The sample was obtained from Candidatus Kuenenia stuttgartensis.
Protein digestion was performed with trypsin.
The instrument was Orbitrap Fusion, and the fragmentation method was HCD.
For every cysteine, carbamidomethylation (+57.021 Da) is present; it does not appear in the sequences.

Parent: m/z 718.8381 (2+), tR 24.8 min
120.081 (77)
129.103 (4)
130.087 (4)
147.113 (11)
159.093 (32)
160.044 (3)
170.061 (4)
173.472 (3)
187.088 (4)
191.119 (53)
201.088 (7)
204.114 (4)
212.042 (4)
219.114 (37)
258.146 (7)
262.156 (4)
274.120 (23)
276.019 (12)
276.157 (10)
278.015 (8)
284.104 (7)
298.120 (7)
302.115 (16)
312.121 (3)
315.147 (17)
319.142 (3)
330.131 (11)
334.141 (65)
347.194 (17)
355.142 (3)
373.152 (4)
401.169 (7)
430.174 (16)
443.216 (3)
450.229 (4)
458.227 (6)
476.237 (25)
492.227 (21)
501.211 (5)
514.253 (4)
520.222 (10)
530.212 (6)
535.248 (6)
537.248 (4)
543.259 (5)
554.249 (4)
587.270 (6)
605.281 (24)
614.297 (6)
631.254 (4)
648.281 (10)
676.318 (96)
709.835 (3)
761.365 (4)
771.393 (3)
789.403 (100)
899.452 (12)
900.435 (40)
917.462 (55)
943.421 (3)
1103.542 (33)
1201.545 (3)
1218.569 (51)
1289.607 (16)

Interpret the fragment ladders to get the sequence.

The precursor ion (m/z 718.8381, charge 2+) has a neutral mass of 1435.662 Da.

The y series goes from the C-terminus, and its starting value is water plus a proton (19.018):
y1 147.113: +128.095 = K
y2 276.157: +129.044 = E
y3 347.194: +71.037 = A
y4 476.237: +129.043 = E
y5 605.281: +129.044 = E
y6 676.318: +71.037 = A
y7 789.403: +113.085 = L/I
y8 917.462: +128.059 = Q
y9 1103.542: +186.080 = W
y10 1218.569: +115.027 = D
y11 1289.607: +71.038 = A
MH+ - last y ion: 147.06 = F

b ladder as read from the N-terminus, with a proton (1.007) as the base:
b2 219.114: +218.107 = a gap (could be A + F, in either order)
b3 334.141: +115.027 = D
b4 520.222: +186.081 = W
b5 648.281: +128.059 = Q
b6 761.365: +113.084 = L/I

It matches FADWQIAEEAEK, which is 1435.662 Da by calculation. Telling L from I takes more than these masses.

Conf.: 99%
Assignments:
* 120.081 = imm. F
* 129.103 = y1-H2O
* 130.087 = y1-NH3
* 147.113 = y1
* 159.093 = imm. W
* 191.119 = a2
* 201.088 = int AE
* 219.114 = b2
* 258.146 = y2-H2O
* 274.120 = int DW-CO
* 276.157 = y2
* 302.115 = int DW
* 312.121 = int AEE-H2O
* 315.147 = int WQ
* 330.131 = int AEE
* 334.141 = b3
* 347.194 = y3
* 373.152 = int ADW
* 401.169 = int AEEA
* 430.174 = int DWQ
* 443.216 = int IAEE
* 450.229 = y8-H2O^2
* 458.227 = y4-H2O
* 476.237 = y4
* 492.227 = a4
* 501.211 = int ADWQ
* 520.222 = b4
* 543.259 = int DWQI
* 587.270 = y5-H2O
* 605.281 = y5
* 631.254 = b5-NH3
* 648.281 = b5
* 676.318 = y6
* 709.835 = prec-H2O^2
* 761.365 = b6
* 771.393 = y7-H2O
* 789.403 = y7
* 899.452 = y8-H2O
* 900.435 = y8-NH3
* 917.462 = y8
* 1103.542 = y9
* 1201.545 = y10-NH3
* 1218.569 = y10
* 1289.607 = y11